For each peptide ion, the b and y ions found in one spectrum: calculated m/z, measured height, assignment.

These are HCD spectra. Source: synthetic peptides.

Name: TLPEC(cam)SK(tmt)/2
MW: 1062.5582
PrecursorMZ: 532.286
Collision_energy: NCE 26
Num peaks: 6
215.1390 30 b2
425.2205 999 y5^2+
463.3078 20 y2
623.3384 60 y3
752.3810 20 y4
849.4338 80 y5

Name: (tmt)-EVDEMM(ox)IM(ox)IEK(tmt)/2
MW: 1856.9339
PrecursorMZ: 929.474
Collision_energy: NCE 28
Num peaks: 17
359.2128 420 b1
376.2757 729 y1
458.2812 320 b2
505.3183 380 y2
573.3082 999 b3
618.4024 240 y3
702.3508 250 b4
765.4378 180 y4
833.3912 270 b5
878.5219 140 y5
980.4266 180 b6
1025.5573 60 y6
1093.5107 100 b7
1156.5978 50 y7
1240.5461 50 b8
1285.6404 100 y8
1400.6672 40 y9

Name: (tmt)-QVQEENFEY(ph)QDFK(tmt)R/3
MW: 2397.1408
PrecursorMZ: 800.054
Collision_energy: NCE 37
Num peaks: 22
120.0811 330 imm. F
175.1190 609 y1
266.6920 70 y2^2+
340.2263 999 y3^2+
358.2288 949 b1
397.7397 110 y4^2+
457.2972 529 b2
461.7690 50 y5^2+
532.3768 50 y2
583.2839 330 y6^2+
585.3558 450 b3
679.4453 240 y3
714.3984 340 b4
721.3394 120 y8^2+
843.4410 330 b5
957.4839 370 b6
1020.9669 120 y13^2+
1104.5522 100 b7
1112.5219 160 b13^2+
1165.5604 60 y6
1233.5948 100 b8
1441.6715 100 y8

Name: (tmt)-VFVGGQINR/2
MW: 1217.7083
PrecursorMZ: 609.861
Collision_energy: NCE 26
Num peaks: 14
175.1190 330 y1
289.1619 50 y2
329.2386 729 b1
476.3070 250 b2
575.3754 330 b3
587.3260 70 y5
632.3969 130 b4
644.3475 320 y6
689.4184 80 b5
743.4158 280 y7
817.4769 420 b6
890.4843 999 y8
930.5610 240 b7
1044.6040 280 b8

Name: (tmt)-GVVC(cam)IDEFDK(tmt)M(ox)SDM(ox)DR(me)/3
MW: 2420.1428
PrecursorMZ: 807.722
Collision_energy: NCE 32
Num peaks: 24
189.1346 999 y1
287.1917 90 b1
304.1616 70 y2
386.2601 230 b2
451.1969 340 y3
485.3285 230 b3
566.2239 50 y4
579.2783 310 y7^2+
636.7917 20 y8^2+
645.3591 160 b4
653.2559 40 y5
710.3259 70 y9^2+
758.4432 140 b5
774.8472 220 y10^2+
811.4366 160 b10^2+
873.4702 470 b6
884.9543 40 b11^2+
928.4703 30 b12^2+
985.9838 260 b13^2+
1002.5128 100 b7
1059.5015 30 b14^2+
1117.0150 90 b15^2+
1149.5812 30 b8
1264.6082 280 b9

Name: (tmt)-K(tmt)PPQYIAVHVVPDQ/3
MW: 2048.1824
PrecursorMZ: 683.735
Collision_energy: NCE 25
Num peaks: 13
147.0764 80 y1
262.1034 70 y2
294.2177 20 b1^2+
359.1561 999 y3
458.2245 90 y4
587.4281 40 b1
593.3734 10 b6^2+
628.8920 60 b7^2+
678.4262 250 b8^2+
746.9557 260 b9^2+
796.4899 390 b10^2+
846.0240 759 b11^2+
1355.8451 20 b8

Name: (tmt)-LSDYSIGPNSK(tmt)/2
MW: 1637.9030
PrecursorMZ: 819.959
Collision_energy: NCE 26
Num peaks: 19
343.2543 320 b1
376.2757 180 y1
430.2863 110 b2
463.3078 100 y2
545.3132 999 b3
577.3507 20 y3
674.4034 280 y4
708.3766 200 b4
731.4249 849 y5
795.4086 320 b5
844.5090 210 y6
908.4927 410 b6
931.5410 270 y7
965.5141 230 b7
1094.6044 689 y8
1176.6099 50 b9
1209.6312 90 y9
1263.6418 60 b10
1296.6633 290 y10

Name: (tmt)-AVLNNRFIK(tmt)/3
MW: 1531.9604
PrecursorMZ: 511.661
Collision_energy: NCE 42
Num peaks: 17
301.2073 509 b1
376.2757 999 y1
396.7683 40 y4^2+
400.2757 809 b2
449.2770 240 b6^2+
453.7898 30 y5^2+
489.3598 559 y2
510.8112 40 y6^2+
513.3598 490 b3
522.8112 90 b7^2+
567.3533 90 y7^2+
579.3533 40 b8^2+
616.8875 130 y8^2+
627.4027 330 b4
636.4282 480 y3
741.4457 150 b5
1020.6152 50 y6

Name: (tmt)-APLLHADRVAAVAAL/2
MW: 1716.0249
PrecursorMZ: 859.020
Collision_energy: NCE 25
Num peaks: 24
132.1019 10 y1
203.1390 20 y2
274.1761 20 y3
301.2073 599 b1
398.2601 20 b2
511.3441 70 b3
552.3298 40 b8^2+
601.8640 60 b9^2+
624.4282 130 b4
637.3826 90 b10^2+
672.9011 220 b11^2+
708.9197 170 y14^2+
722.4353 599 b12^2+
757.9539 699 b13^2+
761.4871 50 b5
770.4883 260 y8
793.4724 999 b14^2+
832.5242 40 b6
885.5153 40 y9
947.5512 200 b7
956.5524 70 y10
1093.6113 120 y11
1206.6953 60 y12
1416.8322 360 y14

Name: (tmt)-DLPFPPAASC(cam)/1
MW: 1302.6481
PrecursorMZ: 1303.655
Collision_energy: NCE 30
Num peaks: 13
345.1971 160 b1
458.2812 330 b2
505.2075 50 y5
555.3340 150 b3
602.2603 999 y6
702.4024 729 b4
749.3287 20 y7
799.4551 80 b5
846.3815 130 y8
959.4655 50 y9
967.5450 100 b7
1038.5822 110 b8
1125.6141 60 b9

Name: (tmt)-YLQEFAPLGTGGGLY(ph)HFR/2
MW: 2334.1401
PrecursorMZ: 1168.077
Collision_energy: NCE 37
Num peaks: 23
175.1190 270 y1
322.1874 110 y2
393.2336 999 b1
459.2463 110 y3
506.3176 569 b2
634.3762 549 b3
702.2759 70 y4
763.4188 799 b4
815.3600 30 y5
872.3815 70 y6
910.4872 609 b5
929.4030 70 y7
981.5243 490 b6
986.4244 110 y8
1007.4873 30 b16^2+
1078.5770 30 b7
1087.4720 70 y9
1144.4935 110 y10
1191.6611 50 b8
1248.6826 40 b9
1354.6304 270 y12
1425.6675 40 y13
1701.7784 30 y15

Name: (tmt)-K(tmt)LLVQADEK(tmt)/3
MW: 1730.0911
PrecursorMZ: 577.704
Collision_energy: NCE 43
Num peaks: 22
294.2177 549 b1^2+
350.7597 909 b2^2+
376.2757 500 y1
407.3018 999 b3^2+
456.8360 300 b4^2+
505.3183 509 y2
520.8652 250 b5^2+
556.3838 30 b6^2+
587.4281 250 b1
613.8973 150 b7^2+
620.3453 200 y3
678.4186 20 b8^2+
691.3824 240 y4
700.5121 160 b2
813.5963 150 b3
819.4410 140 y5
912.6647 60 b4
918.5094 80 y6
1031.5934 40 y7
1040.7233 30 b5
1144.6775 20 y8
1226.7872 20 b7

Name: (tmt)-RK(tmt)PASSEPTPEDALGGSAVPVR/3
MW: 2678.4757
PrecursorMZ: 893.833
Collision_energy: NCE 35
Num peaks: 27
175.1190 411 y1
371.2401 353 y3
372.2682 59 b2^2+
386.2713 118 b1
456.3132 59 b4^2+
470.3085 59 y4
543.3452 118 b6^2+
607.8665 940 b7^2+
628.3777 59 y6
634.3357 118 y13^2+
656.3929 294 b8^2+
685.3992 294 y7
706.9167 411 b9^2+
742.4206 705 y8
819.9644 176 b11^2+
855.5047 294 y9
877.4779 999 b12^2+
912.9965 235 b13^2+
926.5418 823 y10
969.5385 176 b14^2+
1041.5687 411 y11
1105.5945 176 b18^2+
1214.7257 294 b7
1267.6641 705 y13
1368.7118 118 y14
1412.8262 118 b9
1465.7645 294 y15